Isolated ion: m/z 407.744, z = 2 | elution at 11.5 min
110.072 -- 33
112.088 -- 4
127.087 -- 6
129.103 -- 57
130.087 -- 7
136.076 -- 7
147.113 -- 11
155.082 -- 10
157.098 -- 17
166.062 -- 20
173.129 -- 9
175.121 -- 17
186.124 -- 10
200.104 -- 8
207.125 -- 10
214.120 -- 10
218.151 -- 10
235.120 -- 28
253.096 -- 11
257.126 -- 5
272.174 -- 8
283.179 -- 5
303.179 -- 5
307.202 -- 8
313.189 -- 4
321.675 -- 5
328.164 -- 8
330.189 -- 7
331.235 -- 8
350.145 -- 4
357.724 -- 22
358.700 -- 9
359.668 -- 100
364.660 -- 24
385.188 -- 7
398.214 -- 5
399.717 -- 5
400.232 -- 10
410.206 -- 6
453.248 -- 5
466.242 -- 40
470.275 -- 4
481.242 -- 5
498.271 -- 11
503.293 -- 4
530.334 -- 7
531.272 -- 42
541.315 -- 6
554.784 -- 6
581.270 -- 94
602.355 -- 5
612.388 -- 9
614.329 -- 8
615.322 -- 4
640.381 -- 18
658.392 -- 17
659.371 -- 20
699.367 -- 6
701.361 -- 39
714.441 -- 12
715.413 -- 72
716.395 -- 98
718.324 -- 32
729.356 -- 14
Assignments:
129.103  a2
157.098  b2
186.124  a3
200.104  internal GAA
214.120  b3
218.151  y2
257.126  internal GGAA
313.189  internal AQI
328.164  internal GAAQ
331.235  y3
466.242  b6-H2O
530.334  y5
658.392  y7
715.413  y8
Likeliest peptide: VGGAAQIKA
Confidence: confident
Formula: C35H63N11O11
Matched intensity: 24%
Neutral mass: 813.473 Da
Termini: one end was not made by the enzyme
Stretches of unproven order: A5-Q6, K8-A9

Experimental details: Organism of origin: Desulfofundulus sp. TPOSR. Sample details: strain: TPOSR (DSM 110707); genome: GCF_011393055.1; material: cells; treatment: lactate (20 mM) as electron donor; time: mid-exponential phase. Peptides were produced with trypsin as the protease. Mass spectrometer: Orbitrap Exploris 480. Fragmentation method: HCD.